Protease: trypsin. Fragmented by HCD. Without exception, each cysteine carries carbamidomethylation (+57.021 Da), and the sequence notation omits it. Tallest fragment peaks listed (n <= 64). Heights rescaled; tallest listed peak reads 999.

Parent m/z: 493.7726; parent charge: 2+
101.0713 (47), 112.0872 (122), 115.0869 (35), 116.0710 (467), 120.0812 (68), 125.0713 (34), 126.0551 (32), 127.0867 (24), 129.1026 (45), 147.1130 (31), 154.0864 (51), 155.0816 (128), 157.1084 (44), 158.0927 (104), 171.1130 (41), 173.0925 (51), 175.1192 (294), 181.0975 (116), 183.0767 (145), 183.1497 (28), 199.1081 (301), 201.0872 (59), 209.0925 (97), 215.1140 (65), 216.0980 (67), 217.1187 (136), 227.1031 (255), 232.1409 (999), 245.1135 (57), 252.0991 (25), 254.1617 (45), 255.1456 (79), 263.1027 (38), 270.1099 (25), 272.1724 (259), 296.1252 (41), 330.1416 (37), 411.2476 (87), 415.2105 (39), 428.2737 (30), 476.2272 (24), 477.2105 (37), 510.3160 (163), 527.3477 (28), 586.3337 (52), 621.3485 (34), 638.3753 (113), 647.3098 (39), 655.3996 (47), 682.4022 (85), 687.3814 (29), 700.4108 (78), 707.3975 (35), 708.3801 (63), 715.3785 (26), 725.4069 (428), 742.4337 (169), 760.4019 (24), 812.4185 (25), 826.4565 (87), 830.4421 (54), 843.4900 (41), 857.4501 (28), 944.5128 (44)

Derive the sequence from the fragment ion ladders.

The precursor sits at m/z 493.7726 with charge 2+, so the neutral mass is 985.531 Da.

Here is the y series, read from the C-terminus and starting from water plus a proton (19.018):
y1 175.1192: +156.1014 = R
y2 272.1724: +97.0532 = P
y3 428.2737: +156.1013 = R
y4 527.3477: +99.0740 = V
y5 655.3996: +128.0519 = Q
y6 742.4337: +87.0341 = S
y7 843.4900: +101.0563 = T
Remainder from the last y ion to MH+: 143.05 = T with the terminal +42.01

The b series is read from the N-terminus and starts from a proton (1.007):
b2 245.1135: +244.1062 = a gap (could be F + P, or L/I + M, or M(+15.99) + P, in either order)
b ion 715.3785: +470.2650 = a gap of unknown composition
b ion 812.4185: +97.0400 = P
From: last b ion; to: whole peptide (MH+ - H2O); difference: 156.11 = R

Spectrum assigned to [Acetyl]-TTSQVRPR (calc. 985.530 Da).

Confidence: 99%
What each peak is:
- 101.07: imm. Q
- 112.09: imm. R-NH3
- 116.07: a1
- 157.11: y1-H2O
- 158.09: y1-NH3
- 175.12: y1
- 216.10: SQ internal
- 217.12: a2
- 227.10: b2-H2O
- 245.11: b2
- 254.16: y2-H2O
- 255.15: y2-NH3
- 272.17: y2
- 411.25: y3-NH3
- 428.27: y3
- 510.32: y4-NH3
- 527.35: y4
- 638.38: y5-NH3
- 655.40: y5
- 687.38: a6
- 715.38: b6
- 725.41: y6-NH3
- 742.43: y6
- 812.42: b7
- 826.46: y7-NH3
- 843.49: y7